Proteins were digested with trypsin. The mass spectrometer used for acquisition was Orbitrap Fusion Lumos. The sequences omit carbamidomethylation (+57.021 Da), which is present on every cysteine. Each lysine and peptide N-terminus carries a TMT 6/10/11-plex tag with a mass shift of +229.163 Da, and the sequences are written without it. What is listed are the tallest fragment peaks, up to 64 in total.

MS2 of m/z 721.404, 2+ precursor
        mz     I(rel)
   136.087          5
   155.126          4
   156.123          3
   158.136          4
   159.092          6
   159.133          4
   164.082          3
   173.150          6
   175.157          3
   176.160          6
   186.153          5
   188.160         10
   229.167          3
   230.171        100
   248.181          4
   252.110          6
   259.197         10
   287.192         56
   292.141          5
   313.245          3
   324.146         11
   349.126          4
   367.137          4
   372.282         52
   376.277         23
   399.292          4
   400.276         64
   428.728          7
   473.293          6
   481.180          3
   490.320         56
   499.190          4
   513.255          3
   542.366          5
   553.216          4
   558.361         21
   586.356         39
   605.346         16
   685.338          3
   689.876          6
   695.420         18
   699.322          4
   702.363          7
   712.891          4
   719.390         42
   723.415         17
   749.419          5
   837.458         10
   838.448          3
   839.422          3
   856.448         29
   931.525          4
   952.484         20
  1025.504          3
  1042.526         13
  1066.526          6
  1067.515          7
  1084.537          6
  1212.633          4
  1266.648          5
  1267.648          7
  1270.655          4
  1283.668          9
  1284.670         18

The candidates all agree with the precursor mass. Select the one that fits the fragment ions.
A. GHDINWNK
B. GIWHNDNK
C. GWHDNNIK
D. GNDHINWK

Best fit: B
The b and y ions that match come to 5 for A, 14 for B, 3 for C and 3 for D.

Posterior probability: 99%
Identified fragments:
230.17  intact tag
400.28  b2
287.19  b1
490.32  y2
372.28  a2
719.39  y4
586.36  b3
856.45  y5
376.28  y1
558.36  a3
952.48  b6
695.42  a4
723.42  b4
605.35  y3
1042.53  y6
324.15  WH internal
259.20  a1
837.46  b5
428.73  y5++
702.36  y4-NH3
473.29  y2-NH3
252.11  HN internal
1066.53  b7
159.09  imm. W
367.14  HND internal
553.22  WHND internal
712.89  prec-NH3++
481.18  HNDN internal
1025.50  y6-NH3
513.26  y6-NH3++
839.42  y5-NH3